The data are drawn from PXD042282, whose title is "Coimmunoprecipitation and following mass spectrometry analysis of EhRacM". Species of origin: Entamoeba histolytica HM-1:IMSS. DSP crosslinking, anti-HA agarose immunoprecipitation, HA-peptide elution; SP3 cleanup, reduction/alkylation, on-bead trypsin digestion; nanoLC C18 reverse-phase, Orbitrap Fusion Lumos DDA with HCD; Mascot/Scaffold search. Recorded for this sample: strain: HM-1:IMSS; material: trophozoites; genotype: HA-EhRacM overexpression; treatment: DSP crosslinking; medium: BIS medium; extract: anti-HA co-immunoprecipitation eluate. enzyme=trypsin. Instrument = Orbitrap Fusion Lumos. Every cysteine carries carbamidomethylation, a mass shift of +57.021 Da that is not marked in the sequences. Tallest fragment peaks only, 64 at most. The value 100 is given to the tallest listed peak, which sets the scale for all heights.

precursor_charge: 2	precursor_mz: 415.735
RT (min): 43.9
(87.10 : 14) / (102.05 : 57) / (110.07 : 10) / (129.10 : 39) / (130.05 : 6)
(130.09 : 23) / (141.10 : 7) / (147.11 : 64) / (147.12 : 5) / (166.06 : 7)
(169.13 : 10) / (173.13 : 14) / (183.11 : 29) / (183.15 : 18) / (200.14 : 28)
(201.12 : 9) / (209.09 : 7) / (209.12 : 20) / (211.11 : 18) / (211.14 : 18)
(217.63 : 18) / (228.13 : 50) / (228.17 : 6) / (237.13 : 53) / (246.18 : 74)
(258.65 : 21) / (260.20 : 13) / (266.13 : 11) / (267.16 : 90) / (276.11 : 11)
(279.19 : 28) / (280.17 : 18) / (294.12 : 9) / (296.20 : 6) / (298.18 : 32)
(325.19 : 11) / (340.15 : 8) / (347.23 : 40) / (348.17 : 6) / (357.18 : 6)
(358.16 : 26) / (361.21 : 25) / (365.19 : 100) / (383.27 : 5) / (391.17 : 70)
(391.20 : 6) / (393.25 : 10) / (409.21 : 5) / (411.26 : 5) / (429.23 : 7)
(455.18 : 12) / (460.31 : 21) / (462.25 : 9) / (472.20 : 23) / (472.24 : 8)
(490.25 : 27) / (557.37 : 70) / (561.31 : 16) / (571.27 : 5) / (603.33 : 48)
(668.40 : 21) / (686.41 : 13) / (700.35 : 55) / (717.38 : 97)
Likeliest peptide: INLEDVK
Confidence in the match: almost certain, 98%
Modifications: none; Formula: C36H63N9O13; Monoisotopic mass: 829.4545 Da; Matched intensity: 43%; Bond coverage: 6 of 6; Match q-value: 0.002; Observed mass: 829.455 Da; Residues the ladder does not order: none
Fragment ions: imm E (102.05), y1-H2O (129.10), y1-NH3 (130.09), y1 (147.11), a2 (200.14), b2-NH3 (211.11), b2 (228.13), y2-H2O (228.17), y2 (246.18), internal LED-H2O (340.15), internal NLE (357.18), internal LED (358.16), y3 (361.21), internal NLED (472.20), y4-H2O (472.24), y4 (490.25), y5 (603.33), y6-NH3 (700.35), y6 (717.38)
Probable second peptide in the scan: VHQPVEPLSIK [z=3] - b2 (237.13), y2 (260.20), y3 (347.23), b3 (365.19), y4 (460.31), b4 (462.25), y5 (557.37), b5 (561.31), y6 (686.41)